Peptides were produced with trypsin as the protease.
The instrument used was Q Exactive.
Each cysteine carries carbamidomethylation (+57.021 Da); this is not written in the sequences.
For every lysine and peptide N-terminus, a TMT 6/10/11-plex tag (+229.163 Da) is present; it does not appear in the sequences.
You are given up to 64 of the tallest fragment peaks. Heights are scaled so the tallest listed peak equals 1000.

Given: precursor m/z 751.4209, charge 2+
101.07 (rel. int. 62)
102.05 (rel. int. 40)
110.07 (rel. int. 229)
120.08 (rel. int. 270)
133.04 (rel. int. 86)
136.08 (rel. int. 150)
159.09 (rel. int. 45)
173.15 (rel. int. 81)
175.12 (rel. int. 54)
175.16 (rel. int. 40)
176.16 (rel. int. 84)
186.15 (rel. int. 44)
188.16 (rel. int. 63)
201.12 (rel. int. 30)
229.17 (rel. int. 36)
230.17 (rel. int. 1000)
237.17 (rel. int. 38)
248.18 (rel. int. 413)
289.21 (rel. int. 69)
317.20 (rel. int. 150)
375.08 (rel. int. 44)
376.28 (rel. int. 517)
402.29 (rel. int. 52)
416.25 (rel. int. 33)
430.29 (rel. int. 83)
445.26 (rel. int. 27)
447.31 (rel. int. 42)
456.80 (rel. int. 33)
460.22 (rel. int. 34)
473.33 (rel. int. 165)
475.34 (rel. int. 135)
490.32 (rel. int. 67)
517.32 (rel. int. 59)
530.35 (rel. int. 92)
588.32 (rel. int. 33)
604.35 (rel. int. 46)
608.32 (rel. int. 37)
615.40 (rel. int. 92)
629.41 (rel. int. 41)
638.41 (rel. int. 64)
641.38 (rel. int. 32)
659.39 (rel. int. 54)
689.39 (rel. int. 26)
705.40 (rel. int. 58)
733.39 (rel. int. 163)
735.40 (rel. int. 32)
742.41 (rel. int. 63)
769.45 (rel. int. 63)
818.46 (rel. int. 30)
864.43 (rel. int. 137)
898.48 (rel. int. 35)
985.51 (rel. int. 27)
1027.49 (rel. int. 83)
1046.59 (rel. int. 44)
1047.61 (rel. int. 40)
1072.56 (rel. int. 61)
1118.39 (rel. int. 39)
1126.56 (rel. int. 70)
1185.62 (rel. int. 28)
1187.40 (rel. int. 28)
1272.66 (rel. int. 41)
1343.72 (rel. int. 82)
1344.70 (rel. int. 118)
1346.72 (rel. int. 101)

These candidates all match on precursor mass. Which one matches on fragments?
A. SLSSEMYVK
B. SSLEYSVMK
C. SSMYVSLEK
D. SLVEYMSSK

SLSSEMYVK (A). b and y ions that find a matching peak: 16 for A, 6 for B, 4 for C and 6 for D.

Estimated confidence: 99%
Explained peaks: 102.05 immonium E, 136.08 immonium Y, 230.17 tag ion, 289.21 a_1, 317.20 b_1, 376.28 y_1, 402.29 a_2, 430.29 b_2, 475.34 y_2, 517.32 b_3, 604.35 b_4, 638.41 y_3, 705.40 a_5, 733.39 b_5, 742.41 p-H2O^2+, 769.45 y_4, 864.43 b_6, 898.48 y_5, 985.51 y_6, 1027.49 b_7, 1072.56 y_7, 1126.56 b_8, 1185.62 y_8